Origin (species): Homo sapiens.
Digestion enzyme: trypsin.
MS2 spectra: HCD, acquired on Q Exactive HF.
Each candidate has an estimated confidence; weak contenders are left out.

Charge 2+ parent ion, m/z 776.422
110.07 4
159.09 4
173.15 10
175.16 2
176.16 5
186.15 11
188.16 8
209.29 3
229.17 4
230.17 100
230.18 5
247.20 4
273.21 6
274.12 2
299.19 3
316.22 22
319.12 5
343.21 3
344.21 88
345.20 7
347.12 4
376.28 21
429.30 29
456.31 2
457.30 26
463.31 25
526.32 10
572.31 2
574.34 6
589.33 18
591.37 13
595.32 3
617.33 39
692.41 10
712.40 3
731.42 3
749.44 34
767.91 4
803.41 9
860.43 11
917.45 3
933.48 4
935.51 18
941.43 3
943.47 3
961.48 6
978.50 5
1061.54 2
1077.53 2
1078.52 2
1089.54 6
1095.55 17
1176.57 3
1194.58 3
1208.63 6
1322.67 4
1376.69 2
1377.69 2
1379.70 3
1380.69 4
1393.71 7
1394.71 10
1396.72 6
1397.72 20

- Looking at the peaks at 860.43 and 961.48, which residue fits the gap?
  The peaks are 101.05 apart, matching threonine (T) with residue mass 101.05.

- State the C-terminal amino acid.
  Lysine, written K.

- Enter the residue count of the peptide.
  It has 9 residues.

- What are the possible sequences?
  [TMT6plex]-NIC[Carbamidomethyl]WGTQSK[TMT6plex] (prob. 0.99)

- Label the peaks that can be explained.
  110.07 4 none
159.09 4 immonium W
173.15 10 none
175.16 2 none
176.16 5 none
186.15 11 none
188.16 8 none
209.29 3 none
229.17 4 none
230.17 100 tag ion
230.18 5 none
247.20 4 none
273.21 6 none
274.12 2 int. IC[Carbamidomethyl]
299.19 3 none
316.22 22 a1
319.12 5 int. C[Carbamidomethyl]W-CO
343.21 3 none
344.21 88 b1
345.20 7 none
347.12 4 int. C[Carbamidomethyl]W
376.28 21 y1
429.30 29 a2
456.31 2 none
457.30 26 b2
463.31 25 y2
526.32 10 none
572.31 2 none
574.34 6 y3-NH3
589.33 18 a3
591.37 13 y3
595.32 3 none
617.33 39 b3
692.41 10 y4
712.40 3 none
731.42 3 y5-H2O
749.44 34 y5
767.91 4 p-NH3++
803.41 9 b4
860.43 11 b5
917.45 3 none
933.48 4 a6
935.51 18 y6
941.43 3 none
943.47 3 b6-H2O
961.48 6 b6
978.50 5 none
1061.54 2 a7
1077.53 2 y7-H2O
1078.52 2 y7-NH3
1089.54 6 b7
1095.55 17 y7
1176.57 3 b8
1194.58 3 none
1208.63 6 y8
1322.67 4 none
1376.69 2 none
1377.69 2 none
1379.70 3 none
1380.69 4 none
1393.71 7 none
1394.71 10 none
1396.72 6 none
1397.72 20 none

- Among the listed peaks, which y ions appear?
  y1, y2, y3, y4, y5, y6, y7 and y8.

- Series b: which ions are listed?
  b1, b2, b3, b4, b5, b6, b7 and b8.

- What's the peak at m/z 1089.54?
  The ion at m/z 1089.54 is b7, corresponding to the first 7 residues (NICWGTQ), charge 1+.

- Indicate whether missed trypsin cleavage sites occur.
  It has none.